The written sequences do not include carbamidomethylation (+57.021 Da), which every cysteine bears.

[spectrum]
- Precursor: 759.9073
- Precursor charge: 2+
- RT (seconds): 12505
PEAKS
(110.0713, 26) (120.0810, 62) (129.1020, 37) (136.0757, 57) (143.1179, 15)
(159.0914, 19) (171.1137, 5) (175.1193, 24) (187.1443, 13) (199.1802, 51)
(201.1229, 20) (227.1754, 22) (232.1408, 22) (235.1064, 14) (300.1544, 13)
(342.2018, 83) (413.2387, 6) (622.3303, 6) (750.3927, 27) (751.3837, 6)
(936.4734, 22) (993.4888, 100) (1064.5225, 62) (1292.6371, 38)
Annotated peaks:
immonium Y 136.0757
immonium W 159.0914
y1 175.1193
a2 199.1802
b2 227.1754
y2 232.1408
internal DLA 300.1544
b3 342.2018
internal LDLA 413.2387
y5 622.3303
y6 750.3927
y7 936.4734
y8 993.4888
y9 1064.5225
y11 1292.6371
Matches: {"LLDLAGWQQYVGR": "99%"}
Elemental formula: C70H107N19O19 | Calculated monoisotopic mass: 1517.7991 Da | Precursor error: +0.6 ppm | Matched intensity: 74% | Neutral mass: 1517.800 Da | Stretches of unproven order: Q9-V11

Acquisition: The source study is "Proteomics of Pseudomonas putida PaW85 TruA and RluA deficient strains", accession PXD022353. In terms of species, the sample is from Pseudomonas putida KT2440. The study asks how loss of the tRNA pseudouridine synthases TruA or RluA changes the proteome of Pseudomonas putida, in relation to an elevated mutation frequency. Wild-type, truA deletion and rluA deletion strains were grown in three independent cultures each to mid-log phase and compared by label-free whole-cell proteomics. Conditions of this sample: strain: PaW85 (KT2440 isogenic); material: whole cells; genotype: rluA deletion; medium: M9 glucose + casamino acids; time: mid-log phase. Digest: trypsin. Note that the instrument was LTQ Orbitrap XL.